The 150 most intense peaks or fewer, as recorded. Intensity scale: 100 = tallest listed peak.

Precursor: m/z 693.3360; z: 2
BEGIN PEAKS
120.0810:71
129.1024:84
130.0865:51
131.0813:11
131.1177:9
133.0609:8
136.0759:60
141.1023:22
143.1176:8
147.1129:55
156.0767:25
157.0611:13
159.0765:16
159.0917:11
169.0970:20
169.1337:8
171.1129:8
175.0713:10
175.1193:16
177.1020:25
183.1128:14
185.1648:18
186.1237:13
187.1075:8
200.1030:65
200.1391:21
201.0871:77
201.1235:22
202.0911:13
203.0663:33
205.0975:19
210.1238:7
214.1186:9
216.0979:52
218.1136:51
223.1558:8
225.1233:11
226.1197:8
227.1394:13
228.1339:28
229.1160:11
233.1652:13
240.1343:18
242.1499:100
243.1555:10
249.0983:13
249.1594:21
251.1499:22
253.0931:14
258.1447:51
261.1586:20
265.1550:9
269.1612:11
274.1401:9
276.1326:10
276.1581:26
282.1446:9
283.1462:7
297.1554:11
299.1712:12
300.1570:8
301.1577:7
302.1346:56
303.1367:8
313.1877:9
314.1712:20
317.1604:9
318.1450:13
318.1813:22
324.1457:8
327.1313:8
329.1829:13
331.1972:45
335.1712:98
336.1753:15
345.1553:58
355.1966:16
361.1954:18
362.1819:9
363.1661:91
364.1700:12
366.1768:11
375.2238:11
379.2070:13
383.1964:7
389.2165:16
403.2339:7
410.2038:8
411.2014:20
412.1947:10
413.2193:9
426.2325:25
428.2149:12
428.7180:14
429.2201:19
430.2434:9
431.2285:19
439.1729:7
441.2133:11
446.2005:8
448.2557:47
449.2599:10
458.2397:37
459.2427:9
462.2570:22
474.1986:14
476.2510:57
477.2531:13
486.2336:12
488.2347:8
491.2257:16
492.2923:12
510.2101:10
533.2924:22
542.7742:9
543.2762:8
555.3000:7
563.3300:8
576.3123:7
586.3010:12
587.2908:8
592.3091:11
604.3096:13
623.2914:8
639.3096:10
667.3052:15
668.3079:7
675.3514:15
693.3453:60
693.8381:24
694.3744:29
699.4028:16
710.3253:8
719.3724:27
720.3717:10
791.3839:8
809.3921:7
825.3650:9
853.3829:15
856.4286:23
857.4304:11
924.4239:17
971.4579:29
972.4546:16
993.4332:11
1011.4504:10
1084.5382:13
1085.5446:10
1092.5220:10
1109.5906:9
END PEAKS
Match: SDVIDHWASVEK, very strong, 99%
Modifications: none
Theoretical neutral mass: 1384.6623 Da
Mass error: -3.5 ppm
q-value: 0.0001
Protein: Acyl-coenzyme A synthetase ACSM2, mitochondrial (Acsm2, Q8K0L3)
Organism: Mus musculus
Observed mass: 1384.657 Da
Cleavage: one end was not made by the enzyme
Order not shown by the fragments: S1-D2
Peak assignments: 129.1024 = y1-H2O; 130.0865 = y1-NH3; 147.1129 = y1; 159.0917 = immonium W; 175.0713 = a2; 203.0663 = b2; 258.1447 = y2-H2O; 274.1401 = a3; 276.1581 = y2; 302.1346 = b3; 303.1367 = b3 M+1; 345.1553 = int. WAS; 366.1768 = int. IDH; 375.2238 = y3; 428.7180 = y7++; 439.1729 = int. DHW; 462.2570 = y4; 486.2336 = y8++; 510.2101 = int. DHWA; 533.2924 = y5; 542.7742 = y9++; 543.2762 = y9++ M+1; 592.3091 = y10++; 639.3096 = a6; 667.3052 = b6; 668.3079 = b6 M+1; 719.3724 = y6; 720.3717 = y6 M+1; 853.3829 = b7; 856.4286 = y7; 857.4304 = y7 M+1; 924.4239 = b8; 971.4579 = y8; 972.4546 = y8 M+1; 993.4332 = b9-H2O; 1011.4504 = b9; 1084.5382 = y9; 1085.5446 = y9 M+1

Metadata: The sample was obtained from Mus musculus. Sample conditions: material: kidney mitochondrial membranes; genotype: Ndufs4 knockout (-/-); health: Leigh syndrome model; time: age 4-5 weeks. Proteolytic enzyme: trypsin. The spectra come from Q Exactive HF, and fragmentation was by HCD.